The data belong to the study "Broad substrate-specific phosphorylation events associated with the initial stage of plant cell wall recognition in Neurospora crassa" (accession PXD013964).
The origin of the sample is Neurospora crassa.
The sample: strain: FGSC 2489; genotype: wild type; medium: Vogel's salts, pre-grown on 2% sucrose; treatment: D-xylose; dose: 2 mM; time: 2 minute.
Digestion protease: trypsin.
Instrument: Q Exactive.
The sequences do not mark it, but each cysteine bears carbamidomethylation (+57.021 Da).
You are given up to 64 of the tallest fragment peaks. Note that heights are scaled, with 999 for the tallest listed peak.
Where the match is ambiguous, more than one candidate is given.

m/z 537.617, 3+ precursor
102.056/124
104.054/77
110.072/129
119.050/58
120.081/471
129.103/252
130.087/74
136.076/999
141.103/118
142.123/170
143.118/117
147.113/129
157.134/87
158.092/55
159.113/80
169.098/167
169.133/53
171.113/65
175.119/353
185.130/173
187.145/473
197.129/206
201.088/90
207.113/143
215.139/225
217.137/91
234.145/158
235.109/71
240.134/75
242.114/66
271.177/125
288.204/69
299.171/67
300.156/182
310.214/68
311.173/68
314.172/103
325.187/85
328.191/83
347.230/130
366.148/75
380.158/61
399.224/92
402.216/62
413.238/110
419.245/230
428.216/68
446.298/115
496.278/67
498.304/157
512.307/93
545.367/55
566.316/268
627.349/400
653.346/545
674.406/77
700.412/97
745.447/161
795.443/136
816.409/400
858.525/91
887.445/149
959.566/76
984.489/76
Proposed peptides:
  KAQGLEPAYSFMIR, confident
Formula: C73H115N19O20S
Monoisotopic mass: 1609.8286 Da
Matched intensity: 58%
Peak assignments: 175.119 [y(1)], 288.204 [y(2)], 419.245 [y(3)], 566.316 [y(4)], 653.346 [y(5)], 816.409 [y(6)], 887.445 [y(7)], 984.489 [y(8)], 498.304 [b(5)], 627.349 [b(6)], 795.443 [b(8)], 158.092 [y(1)-NH3], 271.177 [y(2)-NH3], 402.216 [y(3)-NH3], 311.173 [b(3)-NH3], 141.103 [internal PA-CO], 143.118 [internal GL-CO], 169.098 [internal PA], 171.113 [internal GL], 207.113 [internal AY-CO], 235.109 [internal AY], 299.171 [internal QGL], 300.156 [internal GLE], 366.148 [internal SFM], 428.216 [internal QGLE], 102.056 [imm E], 104.054 [imm M], 120.081 [imm F], 136.076 [imm Y]